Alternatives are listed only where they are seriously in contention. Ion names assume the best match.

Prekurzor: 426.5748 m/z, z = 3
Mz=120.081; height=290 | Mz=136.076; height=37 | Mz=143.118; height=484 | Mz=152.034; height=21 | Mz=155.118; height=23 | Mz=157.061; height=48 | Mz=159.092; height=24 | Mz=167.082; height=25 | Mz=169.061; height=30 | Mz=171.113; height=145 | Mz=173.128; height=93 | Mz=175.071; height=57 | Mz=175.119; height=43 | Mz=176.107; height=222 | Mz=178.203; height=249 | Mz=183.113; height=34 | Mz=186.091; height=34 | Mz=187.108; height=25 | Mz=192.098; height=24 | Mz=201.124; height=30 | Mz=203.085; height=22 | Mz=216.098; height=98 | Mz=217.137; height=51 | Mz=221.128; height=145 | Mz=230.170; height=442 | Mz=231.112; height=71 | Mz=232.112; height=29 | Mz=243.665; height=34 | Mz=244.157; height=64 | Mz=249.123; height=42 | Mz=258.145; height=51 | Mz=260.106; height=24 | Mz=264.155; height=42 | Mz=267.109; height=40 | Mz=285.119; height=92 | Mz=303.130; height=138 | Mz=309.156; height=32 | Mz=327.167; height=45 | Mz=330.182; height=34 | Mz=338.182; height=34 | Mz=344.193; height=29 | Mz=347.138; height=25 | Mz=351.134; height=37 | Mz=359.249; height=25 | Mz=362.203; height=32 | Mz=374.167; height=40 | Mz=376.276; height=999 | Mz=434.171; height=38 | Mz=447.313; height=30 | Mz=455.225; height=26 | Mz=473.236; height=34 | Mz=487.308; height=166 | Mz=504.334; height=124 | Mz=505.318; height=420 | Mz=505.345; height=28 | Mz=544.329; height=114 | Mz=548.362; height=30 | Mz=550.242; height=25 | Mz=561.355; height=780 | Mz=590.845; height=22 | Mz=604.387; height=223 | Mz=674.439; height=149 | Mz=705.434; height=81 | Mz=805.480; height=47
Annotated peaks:
- y1 +K[TMT6plex], 376.28
- y2 +Q, 504.33
- y3 +G, 561.36
- y4 +I, 674.44
- y5 +M, 805.48
- b2 +AV, 171.11
- b3 +S, 258.15
- b5 +SQ, 473.24
- y1-17, 359.25
- y2-17, 487.31
- y2-17^2, 244.16
- y3-17, 544.33
- b4-18, 327.17
- b5-18, 455.23
- a2, 143.12
- int(SS-18), 157.06
- int(SS), 175.07
- int(VS), 187.11
- int(SQ), 216.10
- int(QM-28), 232.11
- int(QM), 260.11
- int(SSQ-18), 285.12
- int(SSQ), 303.13
- int(SQM), 347.14
- int(SSQM), 434.17
- tag ion, 230.17
Peptide call: AVSSQMIGQK[TMT6plex]
Conf.: almost certain, 99%
Could also be: none
Theoretical neutral mass: 1276.7012 Da | Precursor mass error: +1.1 ppm | Protein: Succinate--CoA ligase [ADP-forming] subunit beta, mitochondrial (Sucla2, Q9Z2I9) | Residues: 130-139 | Neutral mass: 1276.703 Da | Residues the ladder does not order: A1-V2, S4-Q5

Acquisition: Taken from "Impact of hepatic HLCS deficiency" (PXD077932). Origin (species): Mus musculus. Conditions of this sample: run type: fraction series; material: liver; genotype: Hlcs floxed; time: 24 h fasted; tmt mix: eGFP-injected control and iCre-injected Hlcs liver knockout; fraction: 17. Digestion enzyme: trypsin. Data were collected with HCD fragmentation on Orbitrap Fusion Lumos.